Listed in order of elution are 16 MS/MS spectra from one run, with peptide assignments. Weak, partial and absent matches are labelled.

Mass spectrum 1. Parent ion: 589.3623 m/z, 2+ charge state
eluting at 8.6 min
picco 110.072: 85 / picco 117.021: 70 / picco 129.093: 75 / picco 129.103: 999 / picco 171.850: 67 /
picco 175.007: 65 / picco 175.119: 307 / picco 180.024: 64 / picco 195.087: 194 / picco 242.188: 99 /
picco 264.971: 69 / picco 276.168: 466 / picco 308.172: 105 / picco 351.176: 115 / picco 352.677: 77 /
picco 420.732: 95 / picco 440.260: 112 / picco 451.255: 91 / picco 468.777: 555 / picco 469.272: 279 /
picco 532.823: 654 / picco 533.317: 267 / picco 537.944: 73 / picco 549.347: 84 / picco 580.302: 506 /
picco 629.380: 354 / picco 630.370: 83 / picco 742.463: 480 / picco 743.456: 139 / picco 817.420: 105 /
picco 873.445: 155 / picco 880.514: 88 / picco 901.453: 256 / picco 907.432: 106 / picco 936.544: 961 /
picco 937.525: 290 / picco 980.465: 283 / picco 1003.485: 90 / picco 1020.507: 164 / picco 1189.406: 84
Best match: IKGHIQNIVR
ID confidence: 90%
Formula: C52H92N18O13 | Calculated mass: 1176.7091 Da | Mass error: +0.8 ppm | Share of listed intensity explained: 43% | From protein: Cyclic nucleotide-binding protein (C3Y92_13205, A0A4P6HLU7)
Peak labels: 936.54 (y8); 532.82 (y9(2+)); 468.78 (y8(2+)); 742.46 (y6); 629.38 (y5); 175.12 (y1); 195.09 (internal-GH); 440.26 (y7(2+)); 308.17 (internal-GHI); 242.19 (b2); 110.07 (Imm-H); 549.35 (b5)

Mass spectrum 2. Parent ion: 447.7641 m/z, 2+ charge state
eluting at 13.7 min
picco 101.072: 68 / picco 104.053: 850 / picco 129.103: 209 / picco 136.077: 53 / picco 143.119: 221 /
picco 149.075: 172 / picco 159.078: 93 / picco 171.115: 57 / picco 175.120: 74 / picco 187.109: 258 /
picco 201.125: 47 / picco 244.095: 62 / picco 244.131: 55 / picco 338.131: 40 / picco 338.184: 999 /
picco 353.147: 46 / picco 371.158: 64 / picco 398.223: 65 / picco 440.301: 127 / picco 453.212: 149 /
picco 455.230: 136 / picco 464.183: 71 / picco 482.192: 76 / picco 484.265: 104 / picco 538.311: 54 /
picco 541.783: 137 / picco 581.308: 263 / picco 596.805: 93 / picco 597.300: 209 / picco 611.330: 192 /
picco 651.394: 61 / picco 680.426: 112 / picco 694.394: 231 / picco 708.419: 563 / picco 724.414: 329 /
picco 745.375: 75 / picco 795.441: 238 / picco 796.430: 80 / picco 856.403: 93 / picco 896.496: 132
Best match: GLIRPGGGPA
ID confidence: 99%
Formula: C39H67N13O11 | Calculated mass: 893.5083 Da | Mass error: +6.0 ppm | Share of listed intensity explained: 30% | From protein: Glycosyltransferase (C3Y92_12085, A0A4P6I275)
Peak labels: 708.42 (b8); 724.41 (y8); 187.11 (y2); 143.12 (a2); 611.33 (y7); 455.23 (y6); 440.30 (b4); 680.43 (a8); 651.39 (b7); 171.12 (b2); 244.13 (y3)
Probable co-eluting peptide: MQDATTLKDYR (3+), giving 175.12 (y1); 338.18 (y2); 453.21 (y3); 581.31 (y4); 694.39 (y5); 795.44 (y6); 896.50 (y7)

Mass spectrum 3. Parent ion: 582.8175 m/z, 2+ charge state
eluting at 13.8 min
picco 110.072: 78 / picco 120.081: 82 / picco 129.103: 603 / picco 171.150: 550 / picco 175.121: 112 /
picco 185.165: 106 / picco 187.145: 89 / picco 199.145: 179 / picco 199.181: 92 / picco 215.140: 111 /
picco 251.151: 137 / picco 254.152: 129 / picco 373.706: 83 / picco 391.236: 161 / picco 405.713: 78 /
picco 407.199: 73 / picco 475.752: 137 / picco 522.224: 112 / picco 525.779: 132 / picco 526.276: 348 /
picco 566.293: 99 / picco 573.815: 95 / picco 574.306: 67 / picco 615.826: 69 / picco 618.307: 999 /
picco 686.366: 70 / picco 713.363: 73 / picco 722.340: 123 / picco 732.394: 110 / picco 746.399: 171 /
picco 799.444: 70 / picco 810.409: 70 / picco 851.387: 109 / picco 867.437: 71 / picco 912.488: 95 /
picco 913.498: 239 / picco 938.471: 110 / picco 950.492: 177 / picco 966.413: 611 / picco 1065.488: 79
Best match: LTGFKPGMSAR
ID confidence: 99%
Formula: C51H85N15O14S | Calculated mass: 1163.6121 Da | Mass error: +7.1 ppm | Share of listed intensity explained: 38% | From protein: Iron-sulfur cluster carrier protein (C3Y92_04265, A0A4P6HIV9)
Peak labels: 618.31 (y6); 526.28 (y10(2+)); 950.49 (y9); 746.40 (y7); 475.75 (y9(2+)); 254.15 (b3-H2O); 175.12 (y1); 215.14 (b2); 573.82 (prec-H2O(2+)); 187.15 (a2); 373.71 (y7(2+)); 120.08 (Imm-F); 574.31 (prec-NH3(2+))
Probable co-eluting peptide: VVDETVDMEK (2+), giving 199.15 (b2); 407.20 (y3); 522.22 (y4); 722.34 (y6); 851.39 (y7); 966.41 (y8); 1065.49 (y9)

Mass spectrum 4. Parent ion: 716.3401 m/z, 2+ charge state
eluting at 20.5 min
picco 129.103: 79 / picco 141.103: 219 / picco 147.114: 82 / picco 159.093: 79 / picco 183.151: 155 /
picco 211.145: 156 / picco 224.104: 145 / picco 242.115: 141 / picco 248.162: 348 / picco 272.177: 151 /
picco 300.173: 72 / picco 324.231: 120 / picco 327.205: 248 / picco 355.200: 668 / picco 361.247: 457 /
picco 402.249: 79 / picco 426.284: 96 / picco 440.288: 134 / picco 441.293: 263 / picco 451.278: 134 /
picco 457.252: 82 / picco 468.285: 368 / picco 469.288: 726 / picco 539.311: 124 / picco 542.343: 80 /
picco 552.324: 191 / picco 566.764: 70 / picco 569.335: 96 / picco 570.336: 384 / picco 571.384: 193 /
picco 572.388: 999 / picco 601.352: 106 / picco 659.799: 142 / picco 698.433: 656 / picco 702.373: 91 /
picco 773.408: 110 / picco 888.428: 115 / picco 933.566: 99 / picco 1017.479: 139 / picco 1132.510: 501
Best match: LWDEDAYHVQR
ID confidence: 99%
Formula: C64H90N18O20 | Calculated mass: 1430.6579 Da | Mass error: +5.4 ppm | Share of listed intensity explained: 18% | From protein: DRTGG domain-containing protein (C3Y92_14175, A0A4P6HNG3)
Peak labels: 1132.51 (y9); 272.18 (a2); 659.80 (y10(2+)); 1017.48 (y8); 539.31 (y4); 888.43 (y7); 773.41 (y6); 702.37 (y5); 402.25 (y3); 159.09 (Imm-W); 300.17 (b2); 566.76 (y9(2+))

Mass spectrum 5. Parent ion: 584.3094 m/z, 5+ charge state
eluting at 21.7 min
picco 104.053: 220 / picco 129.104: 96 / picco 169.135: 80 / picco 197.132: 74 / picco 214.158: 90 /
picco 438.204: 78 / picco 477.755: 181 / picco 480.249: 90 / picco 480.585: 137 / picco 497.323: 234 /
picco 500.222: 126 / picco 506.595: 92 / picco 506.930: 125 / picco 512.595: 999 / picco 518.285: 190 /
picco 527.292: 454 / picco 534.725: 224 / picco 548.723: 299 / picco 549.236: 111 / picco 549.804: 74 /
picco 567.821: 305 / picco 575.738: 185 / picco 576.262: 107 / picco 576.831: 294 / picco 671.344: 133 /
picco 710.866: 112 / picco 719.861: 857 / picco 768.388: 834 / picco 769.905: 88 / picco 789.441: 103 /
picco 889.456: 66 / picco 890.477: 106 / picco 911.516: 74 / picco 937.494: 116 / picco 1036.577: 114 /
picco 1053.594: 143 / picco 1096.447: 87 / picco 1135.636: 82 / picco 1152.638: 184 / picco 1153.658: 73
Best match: QIAGERAEVVVMVPPGADAHTYEPKPR
ID confidence: 90%
Formula: C128H205N37O39S | Calculated mass: 2916.4916 Da | Mass error: +6.5 ppm | Share of listed intensity explained: 64% | From protein: ABC transporter substrate-binding protein (C3Y92_12430, A0A4P6HMP0)
Peak labels: 512.60 (y14(3+)); 719.86 (y13(2+)); 768.39 (y14(2+)); 527.29 (b10(2+)); 567.82 (b11-H2O(2+)); 576.83 (b11(2+)); 497.32 (y4); 104.05 (Imm-M); 518.29 (b10-H2O(2+)); 1152.64 (b11); 477.76 (b9(2+)); 890.48 (y7); 214.16 (a2); 169.14 (internal-VP-CO); 438.20 (internal-PPGAD); 197.13 (internal-VP)

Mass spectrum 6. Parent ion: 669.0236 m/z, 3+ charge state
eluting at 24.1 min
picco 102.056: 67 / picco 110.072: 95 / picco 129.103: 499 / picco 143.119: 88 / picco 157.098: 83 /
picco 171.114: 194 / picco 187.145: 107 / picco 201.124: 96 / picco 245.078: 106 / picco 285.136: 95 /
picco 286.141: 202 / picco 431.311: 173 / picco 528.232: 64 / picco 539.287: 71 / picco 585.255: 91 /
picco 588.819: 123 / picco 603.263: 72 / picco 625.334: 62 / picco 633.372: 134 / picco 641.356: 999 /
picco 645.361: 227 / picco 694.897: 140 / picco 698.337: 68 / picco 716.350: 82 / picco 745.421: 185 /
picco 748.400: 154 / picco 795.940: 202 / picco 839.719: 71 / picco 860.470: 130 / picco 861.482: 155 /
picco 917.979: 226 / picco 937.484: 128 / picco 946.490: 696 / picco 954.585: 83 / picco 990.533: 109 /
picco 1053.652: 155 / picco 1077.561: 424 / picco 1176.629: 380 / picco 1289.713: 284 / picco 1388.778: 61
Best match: IGDETTVIVSEIDSDKRK
ID confidence: 99%
Formula: C84H145N23O33 | Calculated mass: 2004.0375 Da | Mass error: +5.7 ppm | Share of listed intensity explained: 73% | From protein: 30S ribosomal protein S1 (C3Y92_12240, A0A4P6HRL5)
Peak labels: 946.49 (y17(2+)); 129.10 (y1-H2O); 1077.56 (y9); 1176.63 (y10); 1289.71 (y11); 645.36 (y11(2+)); 917.98 (y16(2+)); 286.14 (b3); 795.94 (y14(2+)); 171.11 (b2); 745.42 (y13(2+)); 431.31 (y3); 861.48 (y7); 748.40 (y6); 694.90 (y12(2+)); 633.37 (y5); 860.47 (y15(2+)); 937.48 (y17-H2O(2+)); 588.82 (y10(2+)); 990.53 (y8); 245.08 (internal-DE); 201.12 (internal-TV); 143.12 (a2); 716.35 (b7); 539.29 (y9(2+)); 698.34 (b7-H2O); 102.06 (Imm-E); 1388.78 (y12)

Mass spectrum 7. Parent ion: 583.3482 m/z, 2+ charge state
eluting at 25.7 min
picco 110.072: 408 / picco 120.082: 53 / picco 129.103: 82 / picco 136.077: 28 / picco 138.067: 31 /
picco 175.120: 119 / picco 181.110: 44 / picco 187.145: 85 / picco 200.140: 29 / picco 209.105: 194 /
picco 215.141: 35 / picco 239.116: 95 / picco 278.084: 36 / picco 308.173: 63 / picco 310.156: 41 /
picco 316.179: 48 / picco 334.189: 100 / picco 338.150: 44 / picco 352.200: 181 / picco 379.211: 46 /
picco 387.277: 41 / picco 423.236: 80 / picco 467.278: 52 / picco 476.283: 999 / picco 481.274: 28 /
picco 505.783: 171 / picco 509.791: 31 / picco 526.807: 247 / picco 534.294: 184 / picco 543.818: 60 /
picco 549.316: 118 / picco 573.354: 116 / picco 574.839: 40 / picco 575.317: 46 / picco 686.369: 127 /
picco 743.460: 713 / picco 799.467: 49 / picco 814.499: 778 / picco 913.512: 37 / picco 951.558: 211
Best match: LTHAGLWLVR
ID confidence: 99%
Formula: C55H88N16O12 | Calculated mass: 1164.6768 Da | Mass error: +4.4 ppm | Share of listed intensity explained: 78% | From protein: DUF4198 domain-containing protein (C3Y92_17885, A0A4P6HQF3)
Peak labels: 476.28 (y8(2+)); 814.50 (y7); 743.46 (y6); 110.07 (Imm-H); 526.81 (y9(2+)); 951.56 (y8); 209.11 (internal-HA); 352.20 (b3); 175.12 (y1); 573.35 (y4); 334.19 (b3-H2O); 239.12 (internal-TH); 187.15 (a2); 423.24 (b4); 379.21 (internal-HAGL); 181.11 (internal-HA-CO); 387.28 (y3); 310.16 (internal-THA); 574.84 (prec-NH3(2+)); 215.14 (b2)

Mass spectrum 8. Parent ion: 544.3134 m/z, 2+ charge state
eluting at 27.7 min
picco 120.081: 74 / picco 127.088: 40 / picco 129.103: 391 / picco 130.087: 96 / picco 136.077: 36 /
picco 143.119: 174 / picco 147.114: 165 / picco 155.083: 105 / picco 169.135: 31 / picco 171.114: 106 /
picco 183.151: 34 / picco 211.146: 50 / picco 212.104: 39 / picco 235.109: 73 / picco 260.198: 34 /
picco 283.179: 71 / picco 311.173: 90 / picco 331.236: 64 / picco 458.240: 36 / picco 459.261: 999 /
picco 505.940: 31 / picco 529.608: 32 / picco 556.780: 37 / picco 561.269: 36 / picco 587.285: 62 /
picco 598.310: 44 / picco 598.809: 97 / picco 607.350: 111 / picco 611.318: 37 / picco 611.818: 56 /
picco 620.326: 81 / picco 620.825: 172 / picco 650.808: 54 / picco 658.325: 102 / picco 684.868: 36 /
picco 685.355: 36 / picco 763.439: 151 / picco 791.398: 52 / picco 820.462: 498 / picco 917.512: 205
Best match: VAPGGVFEALK
ID confidence: 99%
Formula: C51H82N12O14 | Calculated mass: 1086.6073 Da | Mass error: +4.5 ppm | Share of listed intensity explained: 74% | From protein: Flavinylation-associated cytochrome domain-containing protein (C3Y92_02755, A0A4P6HI78)
Peak labels: 459.26 (y9(2+)); 820.46 (y8); 129.10 (y1-H2O); 917.51 (y9); 143.12 (a2); 147.11 (y1); 763.44 (y7); 607.35 (y5); 171.11 (b2); 155.08 (internal-PG); 130.09 (y1-NH3); 311.17 (internal-PGGV); 120.08 (Imm-F); 331.24 (y3); 587.29 (internal-PGGVFE); 127.09 (internal-PG-CO); 212.10 (internal-PGG); 458.24 (internal-PGGVF); 260.20 (y2)

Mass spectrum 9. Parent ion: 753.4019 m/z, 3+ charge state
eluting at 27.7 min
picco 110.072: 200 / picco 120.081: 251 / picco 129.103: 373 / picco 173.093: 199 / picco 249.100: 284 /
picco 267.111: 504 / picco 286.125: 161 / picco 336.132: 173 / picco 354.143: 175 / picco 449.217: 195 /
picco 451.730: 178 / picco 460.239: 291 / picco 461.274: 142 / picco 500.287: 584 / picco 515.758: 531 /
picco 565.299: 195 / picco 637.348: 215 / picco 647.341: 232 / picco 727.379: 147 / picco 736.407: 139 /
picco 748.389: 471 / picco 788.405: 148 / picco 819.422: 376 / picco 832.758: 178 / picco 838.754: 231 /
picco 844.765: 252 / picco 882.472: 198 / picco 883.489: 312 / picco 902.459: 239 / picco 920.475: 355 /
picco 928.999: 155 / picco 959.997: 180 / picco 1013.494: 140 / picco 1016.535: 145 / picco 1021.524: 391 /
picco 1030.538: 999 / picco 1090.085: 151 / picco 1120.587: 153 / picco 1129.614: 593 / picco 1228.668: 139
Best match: ATMVKDAANQVVFFVHPAANK
ID confidence: 99%
Formula: C102H160N28O28S | Calculated mass: 2257.1678 Da | Mass error: +7.1 ppm | Share of listed intensity explained: 52% | From protein: Large ribosomal subunit protein uL23 (rplW, A0A4P6HMM8)
Peak labels: 1030.54 (y9); 1129.61 (y10); 500.29 (y5); 515.76 (b10(2+)); 129.10 (y1-H2O); 883.49 (y8); 120.08 (Imm-F); 902.46 (b9); 637.35 (y6); 110.07 (Imm-H); 173.09 (b2); 565.30 (b11(2+)); 451.73 (b9(2+)); 286.13 (b3-H2O); 788.41 (b8); 727.38 (y13-NH3(2+)); 1013.49 (b10-NH3); 1228.67 (b12); 736.41 (y7)

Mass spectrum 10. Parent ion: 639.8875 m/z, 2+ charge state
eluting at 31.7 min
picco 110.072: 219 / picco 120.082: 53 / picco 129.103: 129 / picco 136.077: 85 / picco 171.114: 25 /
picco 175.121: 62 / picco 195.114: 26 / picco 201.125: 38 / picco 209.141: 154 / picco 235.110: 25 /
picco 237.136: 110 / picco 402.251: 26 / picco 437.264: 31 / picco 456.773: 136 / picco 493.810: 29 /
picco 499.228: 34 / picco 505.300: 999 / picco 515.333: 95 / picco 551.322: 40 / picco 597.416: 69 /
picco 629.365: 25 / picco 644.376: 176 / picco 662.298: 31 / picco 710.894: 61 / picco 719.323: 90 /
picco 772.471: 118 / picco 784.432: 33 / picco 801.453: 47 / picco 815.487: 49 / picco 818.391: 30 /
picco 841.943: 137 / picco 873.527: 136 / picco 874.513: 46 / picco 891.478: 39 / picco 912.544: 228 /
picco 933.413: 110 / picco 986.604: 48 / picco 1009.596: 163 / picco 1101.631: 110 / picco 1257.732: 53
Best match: LGVPPSMPVLIR
ID confidence: 99%
Formula: C59H103N15O14S | Calculated mass: 1277.7530 Da | Mass error: +5.8 ppm | Share of listed intensity explained: 44% | From protein: Alpha-2-macroglobulin (C3Y92_07020, A0A4P6HJG3)
Peak labels: 505.30 (y9(2+)); 912.54 (y8); 1009.60 (y9); 456.77 (y8(2+)); 597.42 (y5); 175.12 (y1); 815.49 (y7); 551.32 (b6); 195.11 (internal-PP); 171.11 (b2)

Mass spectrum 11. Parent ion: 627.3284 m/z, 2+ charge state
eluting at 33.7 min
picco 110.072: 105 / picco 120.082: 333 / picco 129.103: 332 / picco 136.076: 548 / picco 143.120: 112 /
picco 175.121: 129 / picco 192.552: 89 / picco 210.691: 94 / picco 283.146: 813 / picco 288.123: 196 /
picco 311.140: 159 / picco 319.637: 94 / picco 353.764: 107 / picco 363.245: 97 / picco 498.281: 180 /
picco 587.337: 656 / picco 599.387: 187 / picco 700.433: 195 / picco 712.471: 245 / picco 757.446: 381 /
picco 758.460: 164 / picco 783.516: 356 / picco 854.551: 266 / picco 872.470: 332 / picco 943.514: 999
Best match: FYADGLPALMR
ID confidence: 99%
Formula: C58H88N14O15S | Calculated mass: 1252.6274 Da | Mass error: +11.8 ppm | Share of listed intensity explained: 63% | From protein: Copper-translocating P-type ATPase (C3Y92_05165, A0A4P6HJM1)
Peak labels: 943.51 (y9); 283.15 (a2); 587.34 (y5); 136.08 (Imm-Y); 757.45 (y7); 120.08 (Imm-F); 872.47 (y8); 700.43 (y6); 311.14 (b2); 175.12 (y1)

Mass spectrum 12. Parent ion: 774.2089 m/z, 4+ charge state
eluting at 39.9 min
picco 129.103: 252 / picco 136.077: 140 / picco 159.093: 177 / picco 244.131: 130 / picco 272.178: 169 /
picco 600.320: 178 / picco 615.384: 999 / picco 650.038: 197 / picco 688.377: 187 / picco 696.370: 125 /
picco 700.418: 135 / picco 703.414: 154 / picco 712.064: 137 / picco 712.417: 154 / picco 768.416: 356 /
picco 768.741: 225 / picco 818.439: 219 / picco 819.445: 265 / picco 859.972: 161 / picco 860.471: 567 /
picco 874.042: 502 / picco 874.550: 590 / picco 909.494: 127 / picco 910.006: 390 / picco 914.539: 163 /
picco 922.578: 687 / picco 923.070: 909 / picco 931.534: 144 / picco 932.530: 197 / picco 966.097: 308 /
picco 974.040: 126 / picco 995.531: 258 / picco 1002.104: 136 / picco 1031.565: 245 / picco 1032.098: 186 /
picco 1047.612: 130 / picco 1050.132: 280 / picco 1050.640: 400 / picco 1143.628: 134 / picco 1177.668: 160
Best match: WLGPELLADPASPPLLLQKPRPPLFTAR
ID confidence: 60%
Could also be: something else - 40%
Peak labels: 615.38 (y16(3+)); 922.58 (y16(2+)); 874.55 (y15(2+) iso1); 874.04 (y15(2+)); 1050.64 (y19(2+) iso1); 966.10 (y17(2+)); 1050.13 (y19(2+)); 995.53 (b9); 159.09 (Imm-W); 272.18 (a2); 712.42 (y12(2+)); 703.41 (y12-H2O(2+)); 700.42 (y19(3+)); 696.37 (b6)

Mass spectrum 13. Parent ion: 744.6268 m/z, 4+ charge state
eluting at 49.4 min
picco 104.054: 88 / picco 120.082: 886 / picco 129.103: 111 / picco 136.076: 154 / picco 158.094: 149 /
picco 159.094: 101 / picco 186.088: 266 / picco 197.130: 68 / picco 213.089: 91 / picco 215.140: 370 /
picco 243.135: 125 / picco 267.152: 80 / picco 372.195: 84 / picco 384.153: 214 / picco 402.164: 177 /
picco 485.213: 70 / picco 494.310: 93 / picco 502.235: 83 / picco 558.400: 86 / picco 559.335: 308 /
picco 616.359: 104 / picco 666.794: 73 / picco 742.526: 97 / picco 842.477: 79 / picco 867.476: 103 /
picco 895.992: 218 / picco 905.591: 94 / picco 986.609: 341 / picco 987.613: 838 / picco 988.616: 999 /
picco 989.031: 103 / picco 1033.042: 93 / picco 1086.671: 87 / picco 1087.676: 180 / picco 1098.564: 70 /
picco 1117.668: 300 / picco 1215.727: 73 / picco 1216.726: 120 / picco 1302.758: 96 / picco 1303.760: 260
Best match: ELFFDAEHFFDGFAANPDYALAVLKK
ID confidence: 90%
Formula: C143H199N31O39 | Calculated mass: 2974.4541 Da | Mass error: +8.0 ppm | Share of listed intensity explained: 35% | From protein: Citramalate synthase (C3Y92_08155, A0A4P6HJ41)
Peak labels: 120.08 (Imm-F); 215.14 (a2); 559.34 (y10(2+)); 1117.67 (y10); 136.08 (Imm-Y); 243.14 (b2); 129.10 (y1-H2O); 616.36 (y11(2+)); 742.53 (y7); 1302.76 (y12); 905.59 (y8); 558.40 (y5); 372.20 (b3-H2O)

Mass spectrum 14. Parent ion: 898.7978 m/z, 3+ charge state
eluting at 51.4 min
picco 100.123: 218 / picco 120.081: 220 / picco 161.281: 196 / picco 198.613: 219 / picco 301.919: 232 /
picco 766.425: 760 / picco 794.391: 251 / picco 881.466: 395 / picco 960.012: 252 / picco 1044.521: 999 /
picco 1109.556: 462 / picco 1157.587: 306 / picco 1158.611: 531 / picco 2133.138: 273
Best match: VEVHSEILSDITDVIYDPTFFVR
ID confidence: 90%
Formula: C124H188N28O39 | Calculated mass: 2693.3588 Da | Mass error: +4.7 ppm | Share of listed intensity explained: 64% | From protein: FAD-dependent oxidoreductase (C3Y92_03775, A0A4P6HYJ1)
Peak labels: 1044.52 (y8); 766.43 (y6); 1109.56 (b10); 881.47 (y7); 1157.59 (y9); 794.39 (b7); 120.08 (Imm-F)

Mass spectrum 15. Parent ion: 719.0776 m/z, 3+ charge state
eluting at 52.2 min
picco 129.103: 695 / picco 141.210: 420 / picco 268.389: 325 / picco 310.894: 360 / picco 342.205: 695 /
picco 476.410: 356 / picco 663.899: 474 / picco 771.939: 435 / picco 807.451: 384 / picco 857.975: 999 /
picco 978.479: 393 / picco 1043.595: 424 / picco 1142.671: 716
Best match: IDLVTATDLAVEDGLKAALAR
ID confidence: 90%
Formula: C94H163N25O32 | Calculated mass: 2154.1896 Da | Mass error: +9.9 ppm | Share of listed intensity explained: 62% | From protein: Inositol-1-monophosphatase (C3Y92_08360, A0A4V0YQR7)
Peak labels: 857.98 (y17(2+)); 1142.67 (y11); 342.21 (b3); 663.90 (y13(2+)); 771.94 (y15(2+)); 1043.60 (y10); 807.45 (y16(2+))

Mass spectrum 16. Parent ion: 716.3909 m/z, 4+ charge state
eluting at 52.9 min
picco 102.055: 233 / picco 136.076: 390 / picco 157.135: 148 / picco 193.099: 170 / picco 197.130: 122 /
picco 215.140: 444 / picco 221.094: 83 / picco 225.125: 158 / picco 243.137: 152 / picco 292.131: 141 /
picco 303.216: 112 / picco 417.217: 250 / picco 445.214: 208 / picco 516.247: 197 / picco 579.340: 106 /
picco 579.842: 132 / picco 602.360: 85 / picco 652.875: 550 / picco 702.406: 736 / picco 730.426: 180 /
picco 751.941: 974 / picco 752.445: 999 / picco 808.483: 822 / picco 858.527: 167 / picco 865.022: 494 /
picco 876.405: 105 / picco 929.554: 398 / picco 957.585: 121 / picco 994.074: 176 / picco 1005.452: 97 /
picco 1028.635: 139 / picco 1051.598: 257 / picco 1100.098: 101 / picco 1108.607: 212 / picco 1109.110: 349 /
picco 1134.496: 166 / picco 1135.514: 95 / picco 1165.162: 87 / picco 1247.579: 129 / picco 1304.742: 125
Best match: ELGYALNDEELLVVFEAVKQLADRK
ID confidence: 99%
Formula: C129H208N32O41 | Calculated mass: 2861.5175 Da | Mass error: +5.9 ppm | Share of listed intensity explained: 94% | From protein: 2-isopropylmalate synthase (leuA, A0A4P6HM07)
Peak labels: 752.45 (y13(2+) iso1); 751.94 (y13(2+)); 808.48 (y14(2+)); 702.41 (y12(2+)); 652.88 (y11(2+)); 865.02 (y15(2+)); 215.14 (a2); 929.55 (y16(2+)); 136.08 (Imm-Y); 1109.11 (y19(2+) iso1); 1051.60 (y18(2+)); 102.06 (a1); 1108.61 (y19(2+)); 445.21 (b4-H2O); 516.25 (b5-H2O); 730.43 (y6); 994.07 (y17(2+)); 193.10 (internal-GY-CO); 858.53 (y7); 1134.50 (b10); 225.13 (b2-H2O); 243.14 (b2); 292.13 (internal-GYA); 1028.64 (y9); 579.84 (y10(2+) iso1); 1247.58 (b11); 1304.74 (y11); 957.59 (y8); 303.22 (y2); 579.34 (y10(2+)); 876.41 (b8); 1100.10 (y19-NH3(2+)); 1005.45 (b9); 1165.16 (y20(2+)); 602.36 (y5); 221.09 (internal-GY)

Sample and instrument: Conditions of this sample: material: cells; genotype: wild type; treatment: electron donor: ethanol; dose: 20 mM; medium: sulfate basal medium with cobalt and vitamin B12; time: mid-exponential phase. Proteins were proteolysed with trypsin. Acquired on Orbitrap Exploris 480 with HCD.